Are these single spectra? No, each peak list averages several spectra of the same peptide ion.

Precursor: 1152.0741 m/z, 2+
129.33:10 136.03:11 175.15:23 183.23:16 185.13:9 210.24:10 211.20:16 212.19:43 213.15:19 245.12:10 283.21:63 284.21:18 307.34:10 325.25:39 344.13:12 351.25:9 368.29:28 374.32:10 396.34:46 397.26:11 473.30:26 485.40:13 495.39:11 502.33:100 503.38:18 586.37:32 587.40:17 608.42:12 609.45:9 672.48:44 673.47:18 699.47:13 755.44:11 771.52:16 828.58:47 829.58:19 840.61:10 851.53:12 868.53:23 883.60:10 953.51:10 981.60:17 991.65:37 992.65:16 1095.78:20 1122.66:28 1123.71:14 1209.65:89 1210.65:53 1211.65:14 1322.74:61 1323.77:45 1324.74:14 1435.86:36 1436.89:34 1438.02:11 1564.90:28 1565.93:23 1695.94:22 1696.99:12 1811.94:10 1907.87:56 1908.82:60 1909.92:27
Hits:
- LPNAPDMEIISMYGVGIPTER - very strong, 99%
Mods: none | Monoisotopic mass: 2302.1337 Da | Explained intensity: 73% | Cleavages seen: 16 of 20 | Order not fixed by the main ion series: P5-D6, G16-I17, P18-E20
Peak identities: y4 502.33, y11 1209.65, y12 1322.74, y17 isotope 1908.82, y17 1907.87, y11 isotope 1210.65, y8 828.58, b4 396.34, y12 isotope 1323.77, y6 672.48, b3 325.25, y9 991.65, y13 1435.86, y13 isotope 1436.89, y10 1122.66, a4 368.29, y14 1564.90, b8 868.53, y1 175.15, y14 isotope 1565.93, y15 1695.94, y20^2 1095.78, y8 isotope 829.58, y6 isotope 673.47, y4 isotope 503.38, b9 981.60, b2 211.20, y9 isotope 992.65, y7 771.52, a2 183.23, y10 isotope 1123.71, y4-NH3 485.40, b8-NH3 851.53, y15 isotope 1696.99, b6 608.42, b4 isotope 397.26, imm(Y) 136.03, a9 953.51, b3-H2O 307.34

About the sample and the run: The sample was sourced from Zea mays. Fragmentation: HCD. Low-resolution MS/MS; allow 0.5 m/z on fragment masses.